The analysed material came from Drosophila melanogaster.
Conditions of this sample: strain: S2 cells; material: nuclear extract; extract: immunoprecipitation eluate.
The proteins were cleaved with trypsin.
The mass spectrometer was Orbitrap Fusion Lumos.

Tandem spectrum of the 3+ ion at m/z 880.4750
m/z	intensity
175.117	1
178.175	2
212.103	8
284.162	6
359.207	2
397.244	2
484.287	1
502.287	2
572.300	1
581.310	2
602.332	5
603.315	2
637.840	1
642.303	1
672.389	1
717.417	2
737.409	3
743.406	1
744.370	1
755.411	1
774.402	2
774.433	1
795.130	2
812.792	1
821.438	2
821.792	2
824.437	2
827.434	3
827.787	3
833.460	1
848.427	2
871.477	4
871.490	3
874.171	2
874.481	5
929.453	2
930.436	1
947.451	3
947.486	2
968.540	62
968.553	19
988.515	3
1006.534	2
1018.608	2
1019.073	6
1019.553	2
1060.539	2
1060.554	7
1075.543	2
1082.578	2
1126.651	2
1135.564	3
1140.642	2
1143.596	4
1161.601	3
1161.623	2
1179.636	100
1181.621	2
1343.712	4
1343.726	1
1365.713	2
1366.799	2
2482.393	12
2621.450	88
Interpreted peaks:
ion	m/z
int PN	212.103
int SVP	284.162
y6++	359.207
int ISVP	397.244
b5	502.287
y11-H2O++	581.310
y6	717.417
y7	774.433
y8	871.490
p-H2O+++	874.481
b10-H2O	929.453
b10	947.451
y9	968.540
b11	1060.554
y10	1082.578
b12-H2O	1143.596
b12	1161.601
y11-H2O	1161.623
y11	1179.636
b14-H2O	1343.712
y13	1365.713
Possible identities:
1) VTSTLSSDGVLTISVPNPPGVQETLK: 0.90
Modified residues: none | Molecular formula: C115H195N29O41 | Calculated mass: 2638.4065 Da | Error: -1.3 ppm | Matched intensity: 52% | Cleavages seen: 11 of 25 | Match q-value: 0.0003 | Taxon: Drosophila melanogaster | Observed mass: 2638.403 Da